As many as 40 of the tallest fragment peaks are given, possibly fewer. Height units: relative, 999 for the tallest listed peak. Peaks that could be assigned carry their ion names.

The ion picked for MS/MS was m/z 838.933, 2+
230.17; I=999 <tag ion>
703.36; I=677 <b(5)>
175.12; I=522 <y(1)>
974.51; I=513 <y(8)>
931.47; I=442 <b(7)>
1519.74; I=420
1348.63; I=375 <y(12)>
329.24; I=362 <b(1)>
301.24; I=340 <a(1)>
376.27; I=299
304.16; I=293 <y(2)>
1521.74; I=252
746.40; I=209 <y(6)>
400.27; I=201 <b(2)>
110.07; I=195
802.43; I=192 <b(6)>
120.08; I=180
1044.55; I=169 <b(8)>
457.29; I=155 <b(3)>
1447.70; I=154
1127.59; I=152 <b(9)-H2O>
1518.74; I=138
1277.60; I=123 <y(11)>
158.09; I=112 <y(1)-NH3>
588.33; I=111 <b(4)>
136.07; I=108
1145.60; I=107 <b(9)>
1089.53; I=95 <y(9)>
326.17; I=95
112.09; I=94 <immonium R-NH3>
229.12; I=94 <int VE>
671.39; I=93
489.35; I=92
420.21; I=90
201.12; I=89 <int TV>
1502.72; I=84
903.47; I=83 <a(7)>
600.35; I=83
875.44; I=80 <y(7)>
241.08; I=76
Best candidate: [+229.1629]-VAGMDVELTVEER 0.99
Chemical formula: C68[13C]4H122N17[15N]O25S; Calculated monoisotopic mass: 1675.8654 Da; Intensity explained: 74%; Cleavages seen: 11 of 12; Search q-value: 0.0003; Residues whose order the peaks leave open: V10-E11

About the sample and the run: Protein cleavage by trypsin. Fragmentation | HCD.